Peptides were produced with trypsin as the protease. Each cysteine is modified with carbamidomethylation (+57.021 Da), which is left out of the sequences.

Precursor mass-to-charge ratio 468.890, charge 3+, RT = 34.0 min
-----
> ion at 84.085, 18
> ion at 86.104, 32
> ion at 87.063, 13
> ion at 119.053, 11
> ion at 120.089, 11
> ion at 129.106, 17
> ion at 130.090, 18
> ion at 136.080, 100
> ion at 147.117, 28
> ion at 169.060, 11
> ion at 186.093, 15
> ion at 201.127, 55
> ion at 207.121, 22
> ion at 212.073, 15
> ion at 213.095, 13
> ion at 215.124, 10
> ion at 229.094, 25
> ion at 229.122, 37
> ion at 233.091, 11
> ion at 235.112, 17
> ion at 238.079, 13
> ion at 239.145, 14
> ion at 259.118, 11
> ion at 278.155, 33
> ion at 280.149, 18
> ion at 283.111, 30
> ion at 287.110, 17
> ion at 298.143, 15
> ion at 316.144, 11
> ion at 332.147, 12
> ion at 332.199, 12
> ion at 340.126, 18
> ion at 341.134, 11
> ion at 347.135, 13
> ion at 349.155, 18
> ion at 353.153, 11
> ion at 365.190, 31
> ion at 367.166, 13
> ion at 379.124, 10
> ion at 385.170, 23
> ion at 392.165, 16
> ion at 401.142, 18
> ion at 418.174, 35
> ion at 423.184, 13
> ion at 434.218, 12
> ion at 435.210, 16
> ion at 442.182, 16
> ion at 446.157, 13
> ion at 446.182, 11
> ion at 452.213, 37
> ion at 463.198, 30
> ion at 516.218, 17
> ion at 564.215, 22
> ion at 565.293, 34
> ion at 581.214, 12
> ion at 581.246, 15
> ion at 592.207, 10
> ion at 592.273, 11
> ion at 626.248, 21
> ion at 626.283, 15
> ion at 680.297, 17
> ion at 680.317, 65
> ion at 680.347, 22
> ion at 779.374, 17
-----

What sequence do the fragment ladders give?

A neutral mass of 1403.648 Da follows from the precursor at m/z 468.890 with charge 3+.

y fragments, read from the C-terminus, starting with one water and one proton (19.018):
y1 147.117: +128.099 = K
y2 278.155: +131.038 = M
y3 365.190: +87.035 = S
y4 452.213: +87.023 = S
y5 565.293: +113.080 = L/I
y6 680.317: +115.024 = D
y7 779.374: +99.057 = V
Spacing between the final y ion and MH+: 625.28 = unidentified residues

Start at 1.007 (a proton) and follow the b series from the N-terminus:
b2 235.112: +234.105 = a gap, perhaps A + Y, or F + S, or H + P
b3 349.155: +114.043 = N
b4 463.198: +114.043 = N
b5 626.248: +163.050 = Y

These steps get as far as (234.105 Da)NNYVDLSSMK, leaving the gaps open. Any L could be I.

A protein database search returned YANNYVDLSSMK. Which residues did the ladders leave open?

234.105 Da is YA, whose residues add up to 234.100.
Total: 1403.639 Da calculated, 1403.648 Da from the precursor.

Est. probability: 0.99
Annotated peaks:
- y1, 147.12
- y2, 278.16
- y3, 365.19
- y4, 452.21
- y5, 565.29
- y6, 680.32
- y7, 779.37
- b2, 235.11
- b3, 349.16
- b4, 463.20
- b5, 626.25
- y1-H2O, 129.11
- y1-NH3, 130.09
- y4-H2O, 434.22
- y4-NH3, 435.21
- y6-NH3^2, 332.15
- b4-NH3, 446.16
- a1, 136.08
- a2, 207.12